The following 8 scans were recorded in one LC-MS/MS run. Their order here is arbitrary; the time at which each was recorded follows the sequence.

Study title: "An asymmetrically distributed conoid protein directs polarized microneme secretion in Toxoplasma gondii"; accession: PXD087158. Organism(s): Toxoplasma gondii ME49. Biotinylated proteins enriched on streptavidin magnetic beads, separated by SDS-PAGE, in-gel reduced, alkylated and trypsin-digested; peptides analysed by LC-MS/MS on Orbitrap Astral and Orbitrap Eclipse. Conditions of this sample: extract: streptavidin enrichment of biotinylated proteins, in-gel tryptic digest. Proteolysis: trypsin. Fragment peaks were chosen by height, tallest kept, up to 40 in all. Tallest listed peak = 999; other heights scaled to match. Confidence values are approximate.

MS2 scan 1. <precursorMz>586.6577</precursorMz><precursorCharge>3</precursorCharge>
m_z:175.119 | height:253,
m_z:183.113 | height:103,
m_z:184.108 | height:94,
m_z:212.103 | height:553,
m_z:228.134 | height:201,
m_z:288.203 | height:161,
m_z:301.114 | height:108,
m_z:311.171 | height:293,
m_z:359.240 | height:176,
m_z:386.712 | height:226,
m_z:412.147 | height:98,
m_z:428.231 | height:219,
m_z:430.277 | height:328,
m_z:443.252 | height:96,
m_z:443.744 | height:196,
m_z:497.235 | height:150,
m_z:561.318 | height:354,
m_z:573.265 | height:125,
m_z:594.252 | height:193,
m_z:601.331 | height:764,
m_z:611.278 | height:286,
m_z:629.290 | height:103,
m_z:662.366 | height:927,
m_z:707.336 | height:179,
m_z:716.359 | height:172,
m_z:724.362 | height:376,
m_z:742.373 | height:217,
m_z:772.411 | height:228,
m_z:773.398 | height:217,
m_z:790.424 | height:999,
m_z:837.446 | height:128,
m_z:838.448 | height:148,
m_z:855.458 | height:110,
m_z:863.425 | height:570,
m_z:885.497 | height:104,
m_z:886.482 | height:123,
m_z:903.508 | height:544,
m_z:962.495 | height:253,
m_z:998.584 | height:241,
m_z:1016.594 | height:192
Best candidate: INDAAGSIILQTMAALR
Estimated confidence: 0.99
Competing matches: none
Ion assignments: y1 = 175.12, b2 = 228.13, y2 = 288.20, internal NDA = 301.11, y3 = 359.24, y7-H2O 2+ = 386.71, y4 = 430.28, y8-H2O 2+ = 443.25, y8-NH3 2+ = 443.74, y5 = 561.32, b7-H2O = 611.28, b7 = 629.29, y6 = 662.37, b8-H2O = 724.36, b8 = 742.37, y7-H2O = 772.41, y7-NH3 = 773.40, y7 = 790.42, b9-H2O = 837.45, b9 = 855.46, y8-H2O = 885.50, y8-NH3 = 886.48, y8 = 903.51, y9-H2O = 998.58, y9 = 1016.59
Eluted at 89.4 min

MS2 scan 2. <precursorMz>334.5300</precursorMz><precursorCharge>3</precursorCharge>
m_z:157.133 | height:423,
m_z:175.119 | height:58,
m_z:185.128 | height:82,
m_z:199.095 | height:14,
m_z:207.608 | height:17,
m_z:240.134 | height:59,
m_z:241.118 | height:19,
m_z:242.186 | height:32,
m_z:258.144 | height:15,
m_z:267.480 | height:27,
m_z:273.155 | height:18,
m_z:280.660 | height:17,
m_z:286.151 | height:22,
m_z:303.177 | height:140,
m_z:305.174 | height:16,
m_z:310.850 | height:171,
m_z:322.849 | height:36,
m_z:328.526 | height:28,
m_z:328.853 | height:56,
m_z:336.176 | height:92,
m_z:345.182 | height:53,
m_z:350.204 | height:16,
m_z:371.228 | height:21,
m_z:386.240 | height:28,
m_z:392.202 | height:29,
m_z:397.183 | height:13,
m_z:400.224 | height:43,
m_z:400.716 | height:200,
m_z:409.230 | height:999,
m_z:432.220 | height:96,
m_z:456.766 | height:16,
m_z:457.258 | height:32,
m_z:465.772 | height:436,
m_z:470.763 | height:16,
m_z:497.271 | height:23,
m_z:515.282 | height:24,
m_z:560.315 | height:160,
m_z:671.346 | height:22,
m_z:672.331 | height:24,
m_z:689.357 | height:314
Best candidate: ALKEKEQR
Estimated confidence: 0.99
Competing matches: none
Ion assignments: a2 = 157.13, y1 = 175.12, b2 = 185.13, y3-H2O 2+ = 207.61, internal KE-H2O = 240.13, internal LK = 242.19, internal KE = 258.14, y6 3+ = 273.16, y4 2+ = 280.66, y2-NH3 = 286.15, y2 = 303.18, y7 3+ = 310.85, p-H2O 3+ = 328.53, p-NH3 3+ = 328.85, y5-H2O 2+ = 336.18, y5 2+ = 345.18, b6 2+ = 350.20, internal LKE = 371.23, internal KEK = 386.24, y6-H2O 2+ = 400.22, y6-NH3 2+ = 400.72, y6 2+ = 409.23, y3 = 432.22, y7-H2O 2+ = 456.77, y7-NH3 2+ = 457.26, y7 2+ = 465.77, internal KEKE = 515.28, y4 = 560.32, y5-H2O = 671.35, y5-NH3 = 672.33, y5 = 689.36
Eluted at 8.0 min

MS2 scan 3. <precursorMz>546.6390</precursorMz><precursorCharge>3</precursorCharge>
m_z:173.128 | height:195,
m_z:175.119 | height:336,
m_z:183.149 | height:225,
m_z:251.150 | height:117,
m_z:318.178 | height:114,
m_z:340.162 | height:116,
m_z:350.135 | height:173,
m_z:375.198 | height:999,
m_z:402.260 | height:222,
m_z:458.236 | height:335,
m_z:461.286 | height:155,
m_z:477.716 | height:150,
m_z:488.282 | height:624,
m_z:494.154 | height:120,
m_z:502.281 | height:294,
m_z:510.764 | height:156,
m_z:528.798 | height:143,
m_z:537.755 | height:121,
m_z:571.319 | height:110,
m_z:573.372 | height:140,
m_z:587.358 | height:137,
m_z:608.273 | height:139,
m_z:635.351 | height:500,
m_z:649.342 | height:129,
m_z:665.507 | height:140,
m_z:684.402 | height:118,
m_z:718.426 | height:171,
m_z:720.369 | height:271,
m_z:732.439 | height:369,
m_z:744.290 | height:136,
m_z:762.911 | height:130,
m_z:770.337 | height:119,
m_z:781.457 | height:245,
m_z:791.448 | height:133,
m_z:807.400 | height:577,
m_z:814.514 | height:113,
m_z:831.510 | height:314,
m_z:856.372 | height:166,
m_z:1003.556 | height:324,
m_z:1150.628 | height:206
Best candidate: LPIHITGVGDFIAER
Estimated confidence: 0.99
Competing matches: none
Ion assignments: y1 = 175.12, a2 = 183.15, internal IH = 251.15, y5 2+ = 318.18, y3 = 375.20, b4 = 461.29, y4 = 488.28, b10 2+ = 502.28, y5 = 635.35, b7 = 732.44, y14 2+ = 762.91, y7 = 807.40, b8 = 831.51, b10 = 1003.56, b11 = 1150.63
Eluted at 63.3 min

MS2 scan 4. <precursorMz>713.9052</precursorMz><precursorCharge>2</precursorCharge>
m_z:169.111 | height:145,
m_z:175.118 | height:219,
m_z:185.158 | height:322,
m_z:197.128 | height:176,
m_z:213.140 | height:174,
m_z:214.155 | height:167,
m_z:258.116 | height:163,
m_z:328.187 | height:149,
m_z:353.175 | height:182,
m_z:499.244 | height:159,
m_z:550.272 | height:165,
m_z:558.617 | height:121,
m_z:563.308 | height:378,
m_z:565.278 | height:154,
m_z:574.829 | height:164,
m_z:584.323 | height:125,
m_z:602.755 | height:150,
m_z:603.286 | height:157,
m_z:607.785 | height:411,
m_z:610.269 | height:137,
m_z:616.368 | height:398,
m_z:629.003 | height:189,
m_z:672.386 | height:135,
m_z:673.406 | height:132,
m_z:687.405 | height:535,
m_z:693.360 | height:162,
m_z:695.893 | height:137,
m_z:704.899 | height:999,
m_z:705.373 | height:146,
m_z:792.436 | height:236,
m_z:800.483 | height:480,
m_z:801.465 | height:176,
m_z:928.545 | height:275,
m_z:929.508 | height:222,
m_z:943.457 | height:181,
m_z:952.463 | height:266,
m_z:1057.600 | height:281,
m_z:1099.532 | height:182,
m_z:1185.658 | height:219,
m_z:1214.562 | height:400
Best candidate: QLQEQLATLQVR
Estimated confidence: 0.99
Competing matches: none
Ion assignments: y1 = 175.12, a2 = 214.16, b3-NH3 = 353.18, b4 = 499.24, y10-H2O 2+ = 584.32, b5-NH3 = 610.27, y5 = 616.37, y6 = 687.41, p-H2O 2+ = 704.90, p-NH3 2+ = 705.37, y7 = 800.48, y8 = 928.55, y9 = 1057.60, y10 = 1185.66
Eluted at 46.4 min

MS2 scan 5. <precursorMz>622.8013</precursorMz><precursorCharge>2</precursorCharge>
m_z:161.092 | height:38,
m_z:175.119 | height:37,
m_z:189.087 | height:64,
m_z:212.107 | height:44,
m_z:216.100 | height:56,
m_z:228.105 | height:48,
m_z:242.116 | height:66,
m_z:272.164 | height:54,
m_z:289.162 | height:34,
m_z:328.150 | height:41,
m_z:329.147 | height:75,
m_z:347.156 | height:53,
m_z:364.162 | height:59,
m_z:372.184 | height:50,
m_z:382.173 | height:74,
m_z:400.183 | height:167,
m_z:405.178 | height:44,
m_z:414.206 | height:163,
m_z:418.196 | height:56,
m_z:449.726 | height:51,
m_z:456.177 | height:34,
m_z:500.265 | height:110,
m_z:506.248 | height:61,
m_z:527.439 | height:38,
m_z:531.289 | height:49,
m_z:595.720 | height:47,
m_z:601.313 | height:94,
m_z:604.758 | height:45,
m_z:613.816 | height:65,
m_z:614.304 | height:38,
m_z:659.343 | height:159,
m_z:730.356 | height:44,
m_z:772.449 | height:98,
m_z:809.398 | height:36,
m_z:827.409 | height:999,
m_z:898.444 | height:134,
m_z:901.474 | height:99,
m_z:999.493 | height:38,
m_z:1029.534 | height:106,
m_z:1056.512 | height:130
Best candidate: STGTAPETPMPR
Estimated confidence: 0.99
Competing matches: none
Ion assignments: a2 = 161.09, y1 = 175.12, b2 = 189.09, internal PET = 328.15, b4-H2O = 329.15, b4 = 347.16, b5-H2O = 400.18, y7 2+ = 414.21, b5 = 418.20, y8 2+ = 449.73, y4 = 500.27, y5 = 601.31, y6 = 730.36, y7-H2O = 809.40, y7 = 827.41, y8 = 898.44, y9 = 999.49, y10 = 1056.51
Eluted at 20.9 min

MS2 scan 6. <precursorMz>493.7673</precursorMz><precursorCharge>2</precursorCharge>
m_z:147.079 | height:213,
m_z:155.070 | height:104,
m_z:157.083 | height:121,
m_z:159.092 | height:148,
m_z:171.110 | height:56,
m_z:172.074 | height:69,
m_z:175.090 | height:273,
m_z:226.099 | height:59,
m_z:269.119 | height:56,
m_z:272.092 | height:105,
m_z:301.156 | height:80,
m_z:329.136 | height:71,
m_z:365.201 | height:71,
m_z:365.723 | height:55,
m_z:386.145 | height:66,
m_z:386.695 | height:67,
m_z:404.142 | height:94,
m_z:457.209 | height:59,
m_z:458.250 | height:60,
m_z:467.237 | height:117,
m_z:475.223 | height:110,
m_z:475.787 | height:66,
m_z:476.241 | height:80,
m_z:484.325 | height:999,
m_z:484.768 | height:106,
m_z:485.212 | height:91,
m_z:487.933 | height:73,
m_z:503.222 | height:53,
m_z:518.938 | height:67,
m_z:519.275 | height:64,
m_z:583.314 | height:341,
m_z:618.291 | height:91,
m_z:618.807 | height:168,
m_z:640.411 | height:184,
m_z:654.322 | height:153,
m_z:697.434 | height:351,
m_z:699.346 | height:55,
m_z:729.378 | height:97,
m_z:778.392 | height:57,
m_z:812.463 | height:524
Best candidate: SSDGGVPVLR
Estimated confidence: 0.99
Competing matches: none
Ion assignments: b5 = 404.14, y4 = 484.33, y6 = 640.41, y7 = 697.43, y8 = 812.46
Eluted at 27.3 min

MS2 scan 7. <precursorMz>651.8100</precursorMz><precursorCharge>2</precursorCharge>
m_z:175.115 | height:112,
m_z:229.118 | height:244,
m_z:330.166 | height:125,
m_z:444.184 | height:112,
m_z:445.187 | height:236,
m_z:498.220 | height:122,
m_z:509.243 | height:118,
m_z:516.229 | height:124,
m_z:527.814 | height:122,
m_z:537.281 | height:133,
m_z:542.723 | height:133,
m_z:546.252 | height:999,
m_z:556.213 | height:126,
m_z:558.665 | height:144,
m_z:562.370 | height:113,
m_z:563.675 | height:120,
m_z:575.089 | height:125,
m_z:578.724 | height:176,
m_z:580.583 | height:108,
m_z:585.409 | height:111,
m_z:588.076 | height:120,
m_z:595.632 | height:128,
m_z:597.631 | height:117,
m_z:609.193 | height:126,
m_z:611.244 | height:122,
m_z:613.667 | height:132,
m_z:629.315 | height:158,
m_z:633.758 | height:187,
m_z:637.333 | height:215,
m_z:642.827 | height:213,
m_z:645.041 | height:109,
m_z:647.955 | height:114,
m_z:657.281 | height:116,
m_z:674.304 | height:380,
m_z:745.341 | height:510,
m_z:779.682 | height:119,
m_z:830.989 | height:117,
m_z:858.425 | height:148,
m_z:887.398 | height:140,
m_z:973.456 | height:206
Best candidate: LDTDLAQPC(+57.02)GGR
Estimated confidence: 0.99
Competing matches: none
Ion assignments: b2 = 229.12, b3 = 330.17, b6 = 629.32, y6-NH3 = 657.28, y6 = 674.30, y7 = 745.34, y8 = 858.43, y9 = 973.46
Eluted at 28.8 min

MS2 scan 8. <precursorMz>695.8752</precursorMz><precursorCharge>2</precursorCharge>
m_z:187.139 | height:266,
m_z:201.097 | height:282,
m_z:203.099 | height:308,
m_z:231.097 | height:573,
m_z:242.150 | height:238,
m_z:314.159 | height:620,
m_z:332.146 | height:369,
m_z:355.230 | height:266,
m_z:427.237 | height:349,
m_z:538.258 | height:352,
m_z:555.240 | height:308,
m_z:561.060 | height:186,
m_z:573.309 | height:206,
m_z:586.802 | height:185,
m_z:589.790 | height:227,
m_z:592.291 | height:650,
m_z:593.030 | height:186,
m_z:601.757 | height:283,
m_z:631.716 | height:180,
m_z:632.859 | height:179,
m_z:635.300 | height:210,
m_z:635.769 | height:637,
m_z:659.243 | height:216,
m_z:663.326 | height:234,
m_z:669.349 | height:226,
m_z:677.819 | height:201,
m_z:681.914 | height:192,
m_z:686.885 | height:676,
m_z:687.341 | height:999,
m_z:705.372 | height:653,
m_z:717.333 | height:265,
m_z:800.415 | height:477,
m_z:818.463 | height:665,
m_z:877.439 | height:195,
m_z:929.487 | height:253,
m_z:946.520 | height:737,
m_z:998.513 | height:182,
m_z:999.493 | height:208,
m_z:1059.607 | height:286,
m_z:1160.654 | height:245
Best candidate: TETLQLISSAAEK
Estimated confidence: 0.99
Competing matches: none
Ion assignments: a2 = 203.10, b2 = 231.10, b3 = 332.15, y6 = 592.29, b6-NH3 = 669.35, y7 = 705.37, y8 = 818.46, y9-NH3 = 929.49, y9 = 946.52, y10 = 1059.61, y11 = 1160.65
Eluted at 45.8 min